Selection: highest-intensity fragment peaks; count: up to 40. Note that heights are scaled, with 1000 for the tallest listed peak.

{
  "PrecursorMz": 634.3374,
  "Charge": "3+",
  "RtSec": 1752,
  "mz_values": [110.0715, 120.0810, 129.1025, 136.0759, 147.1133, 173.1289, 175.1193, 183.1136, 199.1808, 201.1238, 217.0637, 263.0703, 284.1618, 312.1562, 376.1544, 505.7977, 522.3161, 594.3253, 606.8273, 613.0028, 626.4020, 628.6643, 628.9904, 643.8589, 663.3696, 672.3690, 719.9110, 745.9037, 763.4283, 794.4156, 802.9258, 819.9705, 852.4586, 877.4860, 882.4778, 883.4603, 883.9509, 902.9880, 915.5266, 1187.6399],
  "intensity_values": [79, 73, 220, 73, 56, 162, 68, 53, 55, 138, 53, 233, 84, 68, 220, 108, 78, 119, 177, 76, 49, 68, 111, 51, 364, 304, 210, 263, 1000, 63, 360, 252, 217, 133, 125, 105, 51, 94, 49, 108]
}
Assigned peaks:
y1 +R 175.1193
y5 626.4020
y8²⁺ +RNN 505.7977
y10²⁺ +SD 606.8273
y11²⁺ +I 663.3696
y12²⁺ +I 719.9110
y13²⁺ +S 763.4283
y14²⁺ +I 819.9705
y15²⁺ +D 877.4860
b2 +M(+15.99)D 263.0703
b3 +I 376.1544
b3-CH4SO 312.1562
precursor-CH4SO³⁺ 613.0028
precursor-NH3³⁺ 628.6643
internal-IS-CO 173.1289
internal-IS-H2O 183.1136
internal-IS 201.1238
First choice: M(+15.99)DISIISDRNNPLLQR 99%
Mods: oxidation on M1; Calculated mass: 1899.9836 Da; Share of listed intensity explained: 55%; Cleavages seen: 9 of 15

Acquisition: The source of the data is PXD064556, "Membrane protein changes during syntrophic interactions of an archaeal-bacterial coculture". The study's record names Nitratidesulfovibrio vulgaris str. Hildenborough and Methanococcus maripaludis S2. Sample details: treatment: monoculture; material: whole cells; medium: CCMA medium, anaerobic, 37 °C; time: stationary phase. The sample was digested using trypsin. These are HCD spectra acquired on Orbitrap Exploris 480.